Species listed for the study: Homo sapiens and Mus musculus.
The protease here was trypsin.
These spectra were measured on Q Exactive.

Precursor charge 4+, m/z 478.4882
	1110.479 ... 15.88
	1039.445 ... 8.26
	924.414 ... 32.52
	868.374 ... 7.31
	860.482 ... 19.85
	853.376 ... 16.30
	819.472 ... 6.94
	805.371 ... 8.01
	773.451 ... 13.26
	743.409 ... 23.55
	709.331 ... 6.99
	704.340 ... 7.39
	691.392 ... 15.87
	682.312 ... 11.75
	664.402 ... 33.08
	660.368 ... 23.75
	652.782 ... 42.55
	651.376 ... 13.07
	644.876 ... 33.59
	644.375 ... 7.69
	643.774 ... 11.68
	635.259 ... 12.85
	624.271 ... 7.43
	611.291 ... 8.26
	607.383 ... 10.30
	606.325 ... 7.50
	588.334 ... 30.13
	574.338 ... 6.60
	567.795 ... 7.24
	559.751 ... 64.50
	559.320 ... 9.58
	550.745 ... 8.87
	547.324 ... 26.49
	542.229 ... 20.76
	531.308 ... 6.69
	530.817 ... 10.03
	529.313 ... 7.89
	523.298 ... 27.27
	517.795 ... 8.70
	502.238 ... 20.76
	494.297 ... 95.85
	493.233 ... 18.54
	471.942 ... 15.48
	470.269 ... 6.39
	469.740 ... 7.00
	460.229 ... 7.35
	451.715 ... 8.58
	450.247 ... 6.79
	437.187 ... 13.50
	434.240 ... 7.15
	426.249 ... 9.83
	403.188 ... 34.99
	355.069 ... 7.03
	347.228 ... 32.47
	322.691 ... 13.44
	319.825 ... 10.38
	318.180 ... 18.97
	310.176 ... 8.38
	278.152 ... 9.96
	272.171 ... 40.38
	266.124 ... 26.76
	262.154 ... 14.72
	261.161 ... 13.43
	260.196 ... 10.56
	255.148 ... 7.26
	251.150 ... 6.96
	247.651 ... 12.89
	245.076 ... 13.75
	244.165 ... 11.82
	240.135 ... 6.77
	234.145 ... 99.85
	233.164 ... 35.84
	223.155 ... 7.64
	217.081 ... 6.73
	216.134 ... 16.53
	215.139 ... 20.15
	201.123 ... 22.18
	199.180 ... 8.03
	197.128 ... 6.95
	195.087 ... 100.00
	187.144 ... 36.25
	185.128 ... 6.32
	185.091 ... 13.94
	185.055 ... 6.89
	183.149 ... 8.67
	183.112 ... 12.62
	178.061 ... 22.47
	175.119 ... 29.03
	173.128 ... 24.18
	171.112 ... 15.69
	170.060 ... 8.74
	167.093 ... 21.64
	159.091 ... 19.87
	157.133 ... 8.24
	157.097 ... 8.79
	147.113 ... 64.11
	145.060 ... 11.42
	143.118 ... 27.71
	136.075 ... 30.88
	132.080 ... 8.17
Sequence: GHAGNPRDPTDEGIFISK, probability 0.99
Modified residues: none; Formula: C82H127N25O28; Precursor mass error: -2.4 ppm; Bonds covered: 13 of 17; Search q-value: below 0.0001; Taxon: Homo sapiens; Stretches of unproven order: G1-H2, G4-N5, P6-D8
Fragment ions: 195.087 = b2+; 234.145 = y2+; 494.297 = y4+; 559.751 = b11++; 147.113 = y1+; 652.782 = b13++; 233.164 = internal IF-CO; 403.188 = b8++; 664.402 = y6+; 347.228 = y3+; 143.118 = internal GI-CO; 266.124 = b3+; 173.128 = internal IS-CO; 201.123 = internal IS; 167.093 = a2+; 502.238 = b10++; 318.180 = internal GIF; 493.233 = b10-H2O++; 216.134 = y2-H2O+; 171.112 = internal GI; 245.076 = internal DE; 437.187 = b5+; 261.161 = internal IF; 247.651 = y4++; 183.112 = internal IS-H2O; 682.312 = internal PRDPTD; 643.774 = b13-H2O++; 607.383 = y5+; 550.745 = b11-H2O++; 451.715 = b9++; 805.371 = b8+; 624.271 = b12++; 709.331 = b14++; 217.081 = internal TD